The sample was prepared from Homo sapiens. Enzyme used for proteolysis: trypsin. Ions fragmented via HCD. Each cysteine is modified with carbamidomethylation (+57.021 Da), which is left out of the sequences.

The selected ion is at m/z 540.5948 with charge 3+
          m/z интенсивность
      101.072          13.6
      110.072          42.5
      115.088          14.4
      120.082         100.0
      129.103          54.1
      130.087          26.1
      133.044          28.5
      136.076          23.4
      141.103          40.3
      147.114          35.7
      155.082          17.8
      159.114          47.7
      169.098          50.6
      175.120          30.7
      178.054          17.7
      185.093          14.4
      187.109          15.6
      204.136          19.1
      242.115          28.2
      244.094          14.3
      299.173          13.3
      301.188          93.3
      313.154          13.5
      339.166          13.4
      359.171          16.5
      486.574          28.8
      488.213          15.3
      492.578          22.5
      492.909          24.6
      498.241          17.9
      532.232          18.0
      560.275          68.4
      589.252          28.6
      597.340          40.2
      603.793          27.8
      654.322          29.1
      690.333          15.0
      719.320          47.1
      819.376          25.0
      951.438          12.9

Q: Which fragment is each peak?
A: 147.114 (y1 +K), 204.136 (y2 +G), 301.188 (y3 +P), 597.340 (y6 +PAQ), 299.173 (y6 2+), 560.275 (y11 2+), 603.793 (y12 2+ +S), 654.322 (y13 2+ +T), 492.578 (y15 3+ +PA), 242.115 (b3 +SGP), 313.154 (b4 +A), 129.103 (y1-H2O), 130.087 (y1-NH3), 187.109 (y2-NH3), 101.072 (Q immonium), 110.072 (H immonium), 133.044 (C(cam) immonium), 492.909 (y15 3+ isotope)

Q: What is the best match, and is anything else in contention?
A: SGPATSPAGCHPAQPGK
P(correct): 99%
Other contenders: none in contention